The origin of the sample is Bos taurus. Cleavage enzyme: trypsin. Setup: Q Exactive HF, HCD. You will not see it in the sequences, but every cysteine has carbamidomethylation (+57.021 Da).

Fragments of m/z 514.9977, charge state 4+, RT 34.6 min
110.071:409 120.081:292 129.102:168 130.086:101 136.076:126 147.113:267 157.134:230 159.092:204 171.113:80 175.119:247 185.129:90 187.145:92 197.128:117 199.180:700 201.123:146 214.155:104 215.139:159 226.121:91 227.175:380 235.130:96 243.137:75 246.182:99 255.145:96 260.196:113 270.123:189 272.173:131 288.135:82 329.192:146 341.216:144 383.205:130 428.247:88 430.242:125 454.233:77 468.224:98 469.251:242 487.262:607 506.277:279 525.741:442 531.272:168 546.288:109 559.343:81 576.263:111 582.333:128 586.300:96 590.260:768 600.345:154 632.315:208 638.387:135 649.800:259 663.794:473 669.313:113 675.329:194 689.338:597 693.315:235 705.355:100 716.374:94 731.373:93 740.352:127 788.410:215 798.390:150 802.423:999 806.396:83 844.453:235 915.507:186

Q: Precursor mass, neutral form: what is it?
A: 2055.962 Da [(m/z − 1.00728) × 4].

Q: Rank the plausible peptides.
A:
#1 AGRPGFPDHDEFMLGTGPR (prob. 99%)

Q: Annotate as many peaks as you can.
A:
mz,ion
110.071,imm H
120.081,imm F
175.119,y(1)
235.130,y(5)-18^2+
255.145,y(2)-17
272.173,y(2)
329.192,y(3)
430.242,y(4)
468.224,b(9)^2+
469.251,y(5)-18
487.262,y(5)
525.741,b(10)^2+
582.333,y(6)-18
586.300,b(6)
590.260,b(11)^2+
600.345,y(6)
663.794,b(12)^2+
798.390,b(8)

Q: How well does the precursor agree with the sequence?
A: The computed m/z is 514.9969; the error is therefore +1.6 ppm.